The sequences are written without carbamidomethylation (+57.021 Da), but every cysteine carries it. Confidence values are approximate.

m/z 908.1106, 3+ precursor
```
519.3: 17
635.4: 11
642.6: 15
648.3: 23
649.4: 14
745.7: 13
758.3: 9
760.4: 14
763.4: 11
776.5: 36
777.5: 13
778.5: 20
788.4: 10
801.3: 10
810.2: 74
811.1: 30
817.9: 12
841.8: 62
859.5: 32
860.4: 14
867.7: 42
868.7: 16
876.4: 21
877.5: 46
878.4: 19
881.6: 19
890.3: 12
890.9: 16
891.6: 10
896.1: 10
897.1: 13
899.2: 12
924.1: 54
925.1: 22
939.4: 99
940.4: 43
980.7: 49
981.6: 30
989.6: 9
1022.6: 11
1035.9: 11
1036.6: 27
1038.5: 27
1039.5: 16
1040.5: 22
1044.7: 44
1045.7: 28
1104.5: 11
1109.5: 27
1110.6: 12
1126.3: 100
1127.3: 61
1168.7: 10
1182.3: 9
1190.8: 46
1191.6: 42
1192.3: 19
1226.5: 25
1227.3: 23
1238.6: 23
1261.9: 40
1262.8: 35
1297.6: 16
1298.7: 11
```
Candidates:
1) AEAAEYQIIDGYDENNMPIKRPGK: high
Mods: none; Chemical formula: C118H184N32O40S; Matched intensity: 41%; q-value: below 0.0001; Measured neutral mass: 2721.310 Da; Order taken from the database: A1-E2, G11-D13, E14-N15, M17-K24
Labelled peaks:
b6 635.4
y11^2+ 642.6
b7 763.4
y7-17 778.5
y14^2+ 810.2
b15^2+ 841.8
y15^2+ 867.7
b8 876.4
b16^2+ 899.2
y16^2+ 924.1
y17^2+ 980.7
b9 989.6
y9-18 1022.6
y9 1040.5
y18^2+ 1044.7
b10 1104.5
y19^2+ 1126.3
y20^2+ 1190.8
y21^2+ 1226.5
y22^2+ 1261.9

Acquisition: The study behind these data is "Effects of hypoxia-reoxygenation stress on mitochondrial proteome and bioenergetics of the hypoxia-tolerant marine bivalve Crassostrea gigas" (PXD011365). Species: Magallana gigas. Experimental condition: material: gill mitochondria; extract: phosphoprotein-enriched mitochondrial proteins. Proteolytic enzyme: trypsin. Fragments were measured at unit resolution, so match them within 0.5 m/z.